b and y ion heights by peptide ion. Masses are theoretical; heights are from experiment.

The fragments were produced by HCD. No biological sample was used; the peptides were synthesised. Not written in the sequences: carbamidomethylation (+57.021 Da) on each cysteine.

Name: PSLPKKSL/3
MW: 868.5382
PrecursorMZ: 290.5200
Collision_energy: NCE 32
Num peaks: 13
132.102 250 y_1
185.092 859 b_2
219.134 130 y_2
286.692 589 y_5^2
298.176 260 b_3
326.213 50 b_6^2
343.234 30 y_6^2
347.229 999 y_3
369.729 20 b_7^2
395.229 50 b_4
475.324 500 y_4
523.324 20 b_5
572.377 679 y_5

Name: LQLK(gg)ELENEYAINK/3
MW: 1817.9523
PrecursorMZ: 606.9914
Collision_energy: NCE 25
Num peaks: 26
147.113 70 y_1
242.150 549 b_2
261.156 240 y_2
355.234 80 b_3
363.711 30 b_5^2
374.240 100 y_3
420.253 70 b_6^2
426.217 80 y_7^2
445.277 210 y_4
484.774 80 b_7^2
541.796 40 b_8^2
547.280 50 y_9^2
597.372 50 b_4
606.317 410 b_9^2
608.340 420 y_5
726.414 80 b_5
732.870 220 y_11^2
737.383 190 y_6
789.412 999 y_12^2
839.499 80 b_6
851.426 320 y_7
853.441 70 y_13^2
968.541 90 b_7
980.468 130 y_8
1093.552 40 y_9
1222.595 60 y_10

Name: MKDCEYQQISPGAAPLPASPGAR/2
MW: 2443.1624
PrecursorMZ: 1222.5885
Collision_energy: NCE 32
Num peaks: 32
175.119 80 y_1
246.156 10 y_2
260.143 40 b_2
303.178 20 y_3
375.170 50 b_3
400.230 340 y_4
487.262 160 y_5
535.200 30 b_4
558.299 40 y_6
655.352 679 y_7
664.243 100 b_5
768.436 40 y_8
827.306 120 b_6
865.489 629 y_9
936.526 260 y_10
955.365 130 b_7
1007.563 50 y_11
1064.585 100 y_12
1083.423 200 b_8
1157.068 10 y_22^2
1161.637 999 y_13
1196.507 220 b_9
1248.670 959 y_14
1283.539 170 b_10
1361.754 290 y_15
1437.614 10 b_12
1489.812 180 y_16
1508.651 30 b_13
1579.688 60 b_14
1617.871 110 y_17
1780.934 70 y_18
1789.825 30 b_16

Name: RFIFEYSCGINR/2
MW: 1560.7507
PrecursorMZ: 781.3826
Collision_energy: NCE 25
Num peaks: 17
175.119 689 y_1
304.177 110 b_2
417.261 140 b_3
564.329 100 b_4
619.298 140 y_5
693.372 999 b_5
706.330 160 y_6
856.435 240 b_6
869.393 949 y_7
943.467 150 b_7
1103.498 160 b_8
1145.504 230 y_9
1160.519 260 b_9
1258.589 140 y_10
1273.603 360 b_10
1387.646 629 b_11
1405.657 719 y_11

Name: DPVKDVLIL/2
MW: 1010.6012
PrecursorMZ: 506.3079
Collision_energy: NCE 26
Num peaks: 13
132.102 240 y_1
213.087 20 b_2
245.186 160 y_2
312.155 20 b_3
384.219 70 b_7^2
440.250 30 b_4
440.761 30 b_8^2
555.277 20 b_5
654.346 140 b_6
700.460 20 y_6
767.430 999 b_7
799.529 20 y_7
880.514 330 b_8

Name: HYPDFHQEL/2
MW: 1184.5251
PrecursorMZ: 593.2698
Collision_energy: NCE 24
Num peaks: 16
132.102 20 y_1
301.130 879 b_2
389.203 60 y_3
399.172 30 b_6^2
463.201 290 b_7^2
513.209 120 b_4
524.740 60 y_8^2
526.262 30 y_4
527.722 440 b_8^2
660.278 40 b_5
673.330 150 y_5
788.357 20 y_6
797.337 150 b_6
885.410 999 y_7
925.395 30 b_7
1048.473 150 y_8

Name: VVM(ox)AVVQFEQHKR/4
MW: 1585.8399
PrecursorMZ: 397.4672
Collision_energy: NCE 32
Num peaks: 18
175.119 878 y_1
199.144 151 b_2
220.640 91 y_3^2
284.669 45 y_4^2
303.214 409 y_2
346.180 908 b_3
349.191 151 y_5^2
417.217 999 b_4
422.725 696 y_6^2
440.273 484 y_3
486.754 151 y_7^2
516.285 333 b_5
536.288 288 y_8^2
568.331 500 y_4
585.823 61 y_9^2
697.374 530 y_5
844.442 454 y_6
972.501 61 y_7

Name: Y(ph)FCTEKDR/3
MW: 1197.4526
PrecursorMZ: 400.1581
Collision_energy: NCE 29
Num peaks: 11
175.119 260 y_1
290.146 120 y_2
324.669 180 y_5^2
391.105 20 b_2
404.685 999 y_6^2
418.241 280 y_3
478.219 420 y_7^2
547.283 390 y_4
551.136 30 b_3
648.331 589 y_5
808.362 140 y_6

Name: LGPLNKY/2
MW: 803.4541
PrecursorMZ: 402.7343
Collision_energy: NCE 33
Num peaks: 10
171.113 220 b_2
182.081 190 y_1
268.166 130 b_3
310.176 300 y_2
317.682 999 y_5^2
346.192 60 y_6^2
424.219 400 y_3
537.303 320 y_4
634.356 160 y_5
691.377 310 y_6

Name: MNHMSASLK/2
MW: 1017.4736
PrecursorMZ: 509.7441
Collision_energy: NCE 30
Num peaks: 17
147.113 430 y_1
246.091 110 b_2
260.197 100 y_2
347.229 70 y_3
383.150 270 b_3
387.202 999 y_7^2
418.266 50 y_4
444.224 430 y_8^2
505.298 310 y_5
514.190 120 b_4
601.222 20 b_5
636.339 579 y_6
672.259 60 b_6
759.291 150 b_7
773.397 480 y_7
872.375 70 b_8
887.440 160 y_8